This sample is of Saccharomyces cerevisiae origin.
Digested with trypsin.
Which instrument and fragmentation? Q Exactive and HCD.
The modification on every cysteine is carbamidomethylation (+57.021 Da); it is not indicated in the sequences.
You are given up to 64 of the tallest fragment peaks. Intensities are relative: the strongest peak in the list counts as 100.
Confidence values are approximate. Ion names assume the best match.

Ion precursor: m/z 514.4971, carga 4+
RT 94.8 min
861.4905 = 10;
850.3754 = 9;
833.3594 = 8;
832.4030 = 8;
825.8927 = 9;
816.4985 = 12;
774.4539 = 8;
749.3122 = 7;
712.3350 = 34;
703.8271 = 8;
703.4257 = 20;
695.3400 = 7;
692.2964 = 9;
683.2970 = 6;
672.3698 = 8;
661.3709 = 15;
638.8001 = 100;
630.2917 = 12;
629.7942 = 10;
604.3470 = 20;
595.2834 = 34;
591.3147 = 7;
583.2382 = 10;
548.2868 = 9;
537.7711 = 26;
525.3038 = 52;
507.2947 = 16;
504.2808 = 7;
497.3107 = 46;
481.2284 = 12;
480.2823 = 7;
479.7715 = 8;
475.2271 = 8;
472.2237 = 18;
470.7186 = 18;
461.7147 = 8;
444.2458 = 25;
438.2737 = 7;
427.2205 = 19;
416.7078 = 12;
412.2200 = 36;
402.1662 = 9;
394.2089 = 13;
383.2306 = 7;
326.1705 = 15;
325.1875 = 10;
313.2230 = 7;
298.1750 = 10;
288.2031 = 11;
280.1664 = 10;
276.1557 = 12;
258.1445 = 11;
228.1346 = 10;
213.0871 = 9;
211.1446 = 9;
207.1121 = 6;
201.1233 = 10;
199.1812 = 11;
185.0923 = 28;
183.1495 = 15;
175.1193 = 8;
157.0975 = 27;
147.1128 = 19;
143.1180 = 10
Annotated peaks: y1 = 147.1128 | a2 = 157.0975 | b2 = 185.0923 | int(LGG) = 228.1346 | y2-18 = 258.1445 | y2 = 276.1557 | b3-18 = 280.1664 | b3 = 298.1750 | int(PLGG) = 325.1875 | b5-18 = 394.2089 | b5 = 412.2200 | int(PLGGI) = 438.2737 | a6 = 497.3107 | b6-18 = 507.2947 | b6 = 525.3038 | b7 = 672.3698 | y11-18(2+) = 683.2970 | y11(2+) = 692.2964
Shortlist:
1) SPLGGIFSDIEH[Oxidation]NHCVEK 0.20
2) SPLGGIFSDIEHNH[Oxidation]CVEK 0.20
Measured neutral mass: 2053.959 Da